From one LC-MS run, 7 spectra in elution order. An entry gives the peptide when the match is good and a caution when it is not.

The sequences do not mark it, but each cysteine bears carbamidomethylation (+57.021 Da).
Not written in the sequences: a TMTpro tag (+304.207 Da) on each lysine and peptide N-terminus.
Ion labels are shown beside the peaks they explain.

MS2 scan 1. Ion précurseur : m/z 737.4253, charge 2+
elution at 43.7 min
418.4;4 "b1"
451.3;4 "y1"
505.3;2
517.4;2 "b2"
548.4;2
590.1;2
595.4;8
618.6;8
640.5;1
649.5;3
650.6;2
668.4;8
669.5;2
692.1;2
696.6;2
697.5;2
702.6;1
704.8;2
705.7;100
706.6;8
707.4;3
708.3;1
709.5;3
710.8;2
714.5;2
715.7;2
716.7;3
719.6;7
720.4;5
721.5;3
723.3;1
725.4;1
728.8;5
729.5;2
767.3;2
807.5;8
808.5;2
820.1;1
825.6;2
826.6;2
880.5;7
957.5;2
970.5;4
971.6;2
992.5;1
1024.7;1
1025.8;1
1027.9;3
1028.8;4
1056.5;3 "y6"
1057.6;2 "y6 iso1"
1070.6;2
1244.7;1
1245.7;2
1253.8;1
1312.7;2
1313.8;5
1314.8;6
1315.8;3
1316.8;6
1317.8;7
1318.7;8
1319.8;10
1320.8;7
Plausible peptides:
1. IVMNM[Oxidation]NK - 0.60
2. IVM[Oxidation]NMNK - 0.30
Same sequence; the site is what is uncertain.
Protein match: Very-long-chain 3-oxoacyl-CoA reductase (HSD17B12, Q53GQ0) | Residues: 293-299

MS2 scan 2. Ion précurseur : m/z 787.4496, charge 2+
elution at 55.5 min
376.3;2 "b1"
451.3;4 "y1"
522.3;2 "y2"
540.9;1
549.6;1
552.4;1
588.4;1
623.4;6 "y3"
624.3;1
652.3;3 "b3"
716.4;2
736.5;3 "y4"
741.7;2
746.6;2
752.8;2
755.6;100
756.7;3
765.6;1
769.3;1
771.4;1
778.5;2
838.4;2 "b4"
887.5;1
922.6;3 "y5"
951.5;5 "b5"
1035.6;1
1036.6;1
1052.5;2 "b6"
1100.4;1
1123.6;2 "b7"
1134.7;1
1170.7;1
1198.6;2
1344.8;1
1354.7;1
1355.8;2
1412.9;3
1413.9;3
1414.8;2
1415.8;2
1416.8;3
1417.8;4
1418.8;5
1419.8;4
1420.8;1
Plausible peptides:
1. AM[Oxidation]EWITAK - 0.99
Formula: C59[13C]14H118N12[15N]4O19S | Protein match: ATP-dependent 6-phosphofructokinase, platelet type (PFKP, Q01813) | Residues: 693-700

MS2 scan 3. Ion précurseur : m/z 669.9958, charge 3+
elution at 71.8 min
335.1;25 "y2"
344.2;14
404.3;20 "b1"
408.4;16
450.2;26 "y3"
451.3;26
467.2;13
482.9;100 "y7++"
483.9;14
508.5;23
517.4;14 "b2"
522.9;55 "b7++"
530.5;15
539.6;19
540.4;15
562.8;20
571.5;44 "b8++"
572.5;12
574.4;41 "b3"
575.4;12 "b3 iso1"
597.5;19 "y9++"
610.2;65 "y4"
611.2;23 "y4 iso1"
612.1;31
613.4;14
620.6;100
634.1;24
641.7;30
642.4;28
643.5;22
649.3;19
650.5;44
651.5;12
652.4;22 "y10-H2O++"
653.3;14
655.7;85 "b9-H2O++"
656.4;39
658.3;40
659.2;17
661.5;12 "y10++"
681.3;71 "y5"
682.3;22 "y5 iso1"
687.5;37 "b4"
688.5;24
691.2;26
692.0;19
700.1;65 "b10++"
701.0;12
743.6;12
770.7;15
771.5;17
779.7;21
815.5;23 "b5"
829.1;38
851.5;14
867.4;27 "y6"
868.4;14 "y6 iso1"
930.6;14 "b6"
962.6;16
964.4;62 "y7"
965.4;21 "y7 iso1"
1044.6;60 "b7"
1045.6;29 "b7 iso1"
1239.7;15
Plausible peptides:
1. VLGLQDNPWACDCR - 0.99
Formula: C79[13C]7H135N23[15N]2O26S2 | Protein match: Leucine-rich repeat, immunoglobulin-like domain and transmembrane domain-containing protein 1 (LRIT1, Q9P2V4) | Residues: 195-208

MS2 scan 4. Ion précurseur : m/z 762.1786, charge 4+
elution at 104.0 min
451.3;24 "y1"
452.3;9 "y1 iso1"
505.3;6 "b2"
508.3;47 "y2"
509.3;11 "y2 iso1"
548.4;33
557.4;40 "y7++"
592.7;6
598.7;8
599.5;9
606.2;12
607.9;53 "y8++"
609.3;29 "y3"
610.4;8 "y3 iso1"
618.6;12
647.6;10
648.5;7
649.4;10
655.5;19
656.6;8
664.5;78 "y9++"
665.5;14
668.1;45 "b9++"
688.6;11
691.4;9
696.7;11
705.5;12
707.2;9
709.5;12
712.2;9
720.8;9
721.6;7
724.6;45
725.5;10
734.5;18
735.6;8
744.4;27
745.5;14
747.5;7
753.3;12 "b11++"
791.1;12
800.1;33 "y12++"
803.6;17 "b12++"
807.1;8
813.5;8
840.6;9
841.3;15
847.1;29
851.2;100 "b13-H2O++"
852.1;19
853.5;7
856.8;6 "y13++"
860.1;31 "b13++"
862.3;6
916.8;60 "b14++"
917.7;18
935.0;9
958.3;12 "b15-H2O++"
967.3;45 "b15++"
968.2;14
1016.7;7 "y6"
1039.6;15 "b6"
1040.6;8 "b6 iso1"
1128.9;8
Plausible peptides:
1. VTEYLEPVVLGTIITPDEYTGK - 0.99
Formula: C128[13C]14H227N25[15N]4O43 | Protein match: Translation factor GUF1, mitochondrial (GUF1, Q8N442) | Residues: 466-487

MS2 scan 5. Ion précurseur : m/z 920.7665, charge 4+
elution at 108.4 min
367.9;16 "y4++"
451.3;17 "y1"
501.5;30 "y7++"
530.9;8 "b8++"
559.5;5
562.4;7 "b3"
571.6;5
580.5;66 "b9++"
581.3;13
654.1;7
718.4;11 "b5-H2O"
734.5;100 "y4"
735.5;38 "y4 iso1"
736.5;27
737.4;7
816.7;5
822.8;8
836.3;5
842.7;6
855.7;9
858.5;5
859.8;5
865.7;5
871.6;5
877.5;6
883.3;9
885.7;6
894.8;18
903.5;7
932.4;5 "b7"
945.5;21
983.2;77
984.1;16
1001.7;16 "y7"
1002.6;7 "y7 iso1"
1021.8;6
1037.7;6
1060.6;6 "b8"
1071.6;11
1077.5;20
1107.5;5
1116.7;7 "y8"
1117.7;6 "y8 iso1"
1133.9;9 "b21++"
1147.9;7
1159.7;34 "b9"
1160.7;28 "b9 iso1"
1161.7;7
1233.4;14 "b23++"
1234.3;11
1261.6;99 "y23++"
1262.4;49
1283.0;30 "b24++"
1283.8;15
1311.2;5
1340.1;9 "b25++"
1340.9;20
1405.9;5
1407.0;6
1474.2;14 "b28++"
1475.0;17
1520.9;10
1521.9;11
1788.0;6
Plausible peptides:
1. EGASSPVQVPGPVAASTEALLQAVDPGLPSVK - 0.90
Formula: C151[13C]14H273N37[15N]4O52

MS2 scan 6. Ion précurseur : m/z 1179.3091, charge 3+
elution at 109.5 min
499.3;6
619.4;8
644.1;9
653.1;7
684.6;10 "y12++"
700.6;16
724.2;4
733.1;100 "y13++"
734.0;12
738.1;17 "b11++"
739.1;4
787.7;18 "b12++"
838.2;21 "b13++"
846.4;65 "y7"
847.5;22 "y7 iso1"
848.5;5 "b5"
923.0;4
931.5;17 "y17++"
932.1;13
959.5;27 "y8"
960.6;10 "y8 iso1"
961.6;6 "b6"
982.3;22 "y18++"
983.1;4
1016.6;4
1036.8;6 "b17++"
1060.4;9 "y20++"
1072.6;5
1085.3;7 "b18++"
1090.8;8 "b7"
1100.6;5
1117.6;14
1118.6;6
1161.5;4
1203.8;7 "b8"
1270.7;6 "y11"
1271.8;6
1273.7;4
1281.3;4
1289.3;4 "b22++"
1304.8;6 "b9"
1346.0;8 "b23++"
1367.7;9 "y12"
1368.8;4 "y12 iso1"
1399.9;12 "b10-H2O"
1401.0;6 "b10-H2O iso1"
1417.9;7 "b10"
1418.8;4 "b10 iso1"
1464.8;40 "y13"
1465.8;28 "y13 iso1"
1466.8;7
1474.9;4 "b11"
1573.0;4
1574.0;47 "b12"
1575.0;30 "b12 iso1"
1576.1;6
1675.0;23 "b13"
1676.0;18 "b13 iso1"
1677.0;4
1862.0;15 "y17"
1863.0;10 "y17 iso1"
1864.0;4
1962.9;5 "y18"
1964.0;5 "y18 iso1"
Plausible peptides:
1. LLTDTLELTLGVTPEGNPPPTLLPSQETER - 0.99
Formula: C150[13C]7H260N36[15N]2O53 | Protein match: Chaperone Ric-8A (RIC8A, Q9NPQ8) | Residues: 191-220

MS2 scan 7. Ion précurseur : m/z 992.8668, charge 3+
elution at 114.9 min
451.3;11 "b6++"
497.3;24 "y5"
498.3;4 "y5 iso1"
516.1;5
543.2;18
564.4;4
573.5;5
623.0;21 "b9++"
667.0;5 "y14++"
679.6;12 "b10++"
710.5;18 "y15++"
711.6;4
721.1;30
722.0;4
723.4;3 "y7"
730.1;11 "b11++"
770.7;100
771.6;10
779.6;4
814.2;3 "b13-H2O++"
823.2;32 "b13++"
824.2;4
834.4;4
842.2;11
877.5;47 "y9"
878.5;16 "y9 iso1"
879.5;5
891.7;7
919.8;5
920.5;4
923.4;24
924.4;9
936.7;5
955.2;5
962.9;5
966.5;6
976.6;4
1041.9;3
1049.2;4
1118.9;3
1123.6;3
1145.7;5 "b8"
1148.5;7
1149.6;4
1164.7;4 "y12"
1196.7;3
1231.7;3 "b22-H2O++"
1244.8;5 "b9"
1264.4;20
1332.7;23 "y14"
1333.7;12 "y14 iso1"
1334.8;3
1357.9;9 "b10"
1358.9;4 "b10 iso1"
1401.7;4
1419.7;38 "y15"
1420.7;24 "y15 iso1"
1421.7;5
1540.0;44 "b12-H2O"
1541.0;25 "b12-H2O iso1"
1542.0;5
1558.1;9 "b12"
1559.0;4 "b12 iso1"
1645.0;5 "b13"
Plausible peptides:
1. VLLSLAEDVLTVSPADGDPGPEPGAPR - 0.90
Formula: C125[13C]7H215N31[15N]2O44 | Protein match: Alpha-1-syntrophin (SNTA1, Q13424) | Residues: 31-57

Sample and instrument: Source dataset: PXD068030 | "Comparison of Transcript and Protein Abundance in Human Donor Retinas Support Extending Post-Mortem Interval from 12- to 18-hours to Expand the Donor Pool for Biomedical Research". Origin (species): Homo sapiens. The sample was digested using trypsin. Mass spectrometer: Orbitrap Eclipse. Fragmentation method: CID. Expect fragment mass errors of up to 0.5 m/z.